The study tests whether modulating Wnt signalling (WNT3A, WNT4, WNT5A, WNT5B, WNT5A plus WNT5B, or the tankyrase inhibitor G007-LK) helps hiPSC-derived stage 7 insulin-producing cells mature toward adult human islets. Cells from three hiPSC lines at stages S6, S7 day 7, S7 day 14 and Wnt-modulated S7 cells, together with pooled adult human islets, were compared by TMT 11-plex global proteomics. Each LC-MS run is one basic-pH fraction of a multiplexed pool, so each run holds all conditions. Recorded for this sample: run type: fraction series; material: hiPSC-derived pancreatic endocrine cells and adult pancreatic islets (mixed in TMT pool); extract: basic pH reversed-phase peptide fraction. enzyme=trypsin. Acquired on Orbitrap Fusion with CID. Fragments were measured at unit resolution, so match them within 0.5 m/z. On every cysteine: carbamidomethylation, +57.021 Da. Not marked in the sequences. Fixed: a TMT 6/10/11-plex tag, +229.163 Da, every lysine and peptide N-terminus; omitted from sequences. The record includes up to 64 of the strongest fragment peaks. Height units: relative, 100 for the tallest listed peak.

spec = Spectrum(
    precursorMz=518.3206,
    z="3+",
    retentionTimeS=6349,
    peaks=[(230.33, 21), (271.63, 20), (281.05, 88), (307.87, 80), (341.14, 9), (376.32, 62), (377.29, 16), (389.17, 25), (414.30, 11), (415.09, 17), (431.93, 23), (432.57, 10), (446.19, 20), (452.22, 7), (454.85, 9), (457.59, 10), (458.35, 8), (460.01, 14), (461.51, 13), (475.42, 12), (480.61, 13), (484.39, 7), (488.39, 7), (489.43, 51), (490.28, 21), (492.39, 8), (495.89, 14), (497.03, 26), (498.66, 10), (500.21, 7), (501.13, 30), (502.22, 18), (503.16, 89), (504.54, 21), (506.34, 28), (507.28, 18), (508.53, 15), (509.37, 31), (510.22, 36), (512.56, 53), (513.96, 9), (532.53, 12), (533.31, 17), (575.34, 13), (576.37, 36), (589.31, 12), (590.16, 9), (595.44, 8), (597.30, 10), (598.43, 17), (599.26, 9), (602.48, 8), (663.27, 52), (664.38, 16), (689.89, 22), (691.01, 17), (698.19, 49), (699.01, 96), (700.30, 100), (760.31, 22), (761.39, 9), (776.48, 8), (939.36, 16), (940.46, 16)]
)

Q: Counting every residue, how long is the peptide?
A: Number of residues: 9.

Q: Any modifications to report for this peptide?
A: None.

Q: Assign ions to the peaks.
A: 307.87 b3(2+); 376.32 y1; 512.56 prec-H2O(3+); 663.27 y4; 489.43 y2 or b6(2+); 576.37 y3; 389.17 b4(2+) or y5(2+); 664.38 y4 13C; 377.29 y1 13C; 589.31 b8(2+); 776.48 y5

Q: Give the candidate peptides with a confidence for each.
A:
  LRDYISSLK: secure

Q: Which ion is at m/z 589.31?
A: m/z 589.31 = b8(2+); the first 8 residues (LRDYISSL), charge 2+.

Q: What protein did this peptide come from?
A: Ras-specific guanine nucleotide-releasing factor RalGPS2 (RALGPS2, Q86X27), residues 186 to 194.